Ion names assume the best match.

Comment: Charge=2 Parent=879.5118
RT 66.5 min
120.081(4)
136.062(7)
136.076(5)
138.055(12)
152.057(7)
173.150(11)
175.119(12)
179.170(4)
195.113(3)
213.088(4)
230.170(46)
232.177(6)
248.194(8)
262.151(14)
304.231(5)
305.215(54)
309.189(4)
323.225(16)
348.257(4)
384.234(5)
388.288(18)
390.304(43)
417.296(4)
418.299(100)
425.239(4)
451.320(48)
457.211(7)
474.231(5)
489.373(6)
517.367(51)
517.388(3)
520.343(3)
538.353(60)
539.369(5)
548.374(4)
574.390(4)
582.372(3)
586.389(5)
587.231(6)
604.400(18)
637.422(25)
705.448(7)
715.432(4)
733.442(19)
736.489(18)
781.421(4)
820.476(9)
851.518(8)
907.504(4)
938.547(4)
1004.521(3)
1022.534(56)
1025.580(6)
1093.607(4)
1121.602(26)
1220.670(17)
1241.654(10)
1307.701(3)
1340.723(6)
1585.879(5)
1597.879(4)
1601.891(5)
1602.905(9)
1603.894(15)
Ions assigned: {"451.320": "y1", "538.353": "y2", "637.422": "y3", "736.489": "y4", "851.518": "y5", "938.547": "y6", "1025.580": "y7", "1241.654": "y9", "1340.723": "y10", "418.299": "b1", "517.367": "b2", "604.400": "b3", "733.442": "b4", "820.476": "b5", "907.504": "b6", "1022.534": "b7", "1121.602": "b8", "1220.670": "b9", "1307.701": "b10", "520.343": "y2-H2O", "586.389": "b3-H2O", "715.432": "b4-H2O", "1004.521": "b7-H2O", "390.304": "a1", "489.373": "a2", "705.448": "a4", "1093.607": "a8", "305.215": "whole tag"}
Plausible peptides: {"[TMTpro]-LVSESSDVVSK[TMTpro]": "99%"}
Precursor mass error: +1.3 ppm
Explained intensity: 69%
Bonds covered: 10 of 10
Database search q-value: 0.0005
Neutral mass: 1757.009 Da

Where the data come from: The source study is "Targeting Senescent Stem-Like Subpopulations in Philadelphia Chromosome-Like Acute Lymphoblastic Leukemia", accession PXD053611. The sample was sourced from Mus musculus. The sample: run type: fraction series; material: leukemia cells from xenograft; health: CRLF2-rearranged Ph-like B-cell acute lymphoblastic leukemia; treatment: ruxolitinib in vivo; extract: TiO2 phosphopeptide enrichment; mixed channels: ruxolitinib 0, 3, 7, 28, 56 days in two xenograft models; fraction: 18. The digesting enzyme was trypsin. The measurements used Q Exactive HF as the mass spectrometer and HCD for fragmentation.